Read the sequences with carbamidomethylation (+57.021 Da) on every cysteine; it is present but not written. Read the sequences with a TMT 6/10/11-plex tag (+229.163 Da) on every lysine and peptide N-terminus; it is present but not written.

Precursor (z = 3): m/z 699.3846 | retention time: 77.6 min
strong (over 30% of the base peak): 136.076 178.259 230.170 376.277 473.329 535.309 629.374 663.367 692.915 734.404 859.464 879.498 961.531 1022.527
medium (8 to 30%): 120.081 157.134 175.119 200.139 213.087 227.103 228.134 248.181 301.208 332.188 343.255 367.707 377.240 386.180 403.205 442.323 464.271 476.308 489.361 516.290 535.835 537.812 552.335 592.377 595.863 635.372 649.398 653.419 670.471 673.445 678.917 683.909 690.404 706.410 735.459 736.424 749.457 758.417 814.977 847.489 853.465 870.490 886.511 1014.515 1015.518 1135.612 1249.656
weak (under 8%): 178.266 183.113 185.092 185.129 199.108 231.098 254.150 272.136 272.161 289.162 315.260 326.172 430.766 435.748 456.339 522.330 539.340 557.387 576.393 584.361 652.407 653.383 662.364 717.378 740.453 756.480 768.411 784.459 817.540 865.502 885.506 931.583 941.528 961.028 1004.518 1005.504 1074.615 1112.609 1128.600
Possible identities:
#1 AYAQALNLYTELLNNR [99%]
PTMs: only the fixed ones | Calculated mass: 2095.1265 Da | Matched intensity: 43% | Cleavages seen: 15 of 15 | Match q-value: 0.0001 | Protein's organism: Cricetulus griseus
Ions assigned: {"136.076": "immonium Y", "175.119": "y_1+", "230.170": "cleaved tag", "272.136": "y_2-NH3+", "289.162": "y_2+", "301.208": "b_1+", "386.180": "y_3-NH3+", "403.205": "y_3+", "464.271": "b_2+", "516.290": "y_4+", "535.309": "b_3+", "629.374": "y_5+", "635.372": "a_4+", "663.367": "b_4+", "706.410": "a_5+", "734.404": "b_5+", "758.417": "y_6+", "847.489": "b_6+", "859.464": "y_7+", "961.531": "b_7+", "1004.518": "y_8-H2O+", "1005.504": "y_8-NH3+", "1022.527": "y_8+", "1074.615": "b_8+", "1135.612": "y_9+", "1249.656": "y_10+"}

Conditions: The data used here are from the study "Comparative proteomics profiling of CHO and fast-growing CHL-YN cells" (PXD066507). Organism: Cricetulus griseus. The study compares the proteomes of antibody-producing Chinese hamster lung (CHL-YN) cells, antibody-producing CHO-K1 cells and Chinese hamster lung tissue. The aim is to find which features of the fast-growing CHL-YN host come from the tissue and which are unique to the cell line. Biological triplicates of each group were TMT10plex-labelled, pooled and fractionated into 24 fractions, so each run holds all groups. The sample: tmt channels: CHO-K1-IgG cells, CHL-YN-IgG cells, lung tissue (triplicates); fraction: 24. Proteolytic enzyme: trypsin. Precursors were fragmented using HCD; instrument: Orbitrap Fusion Lumos.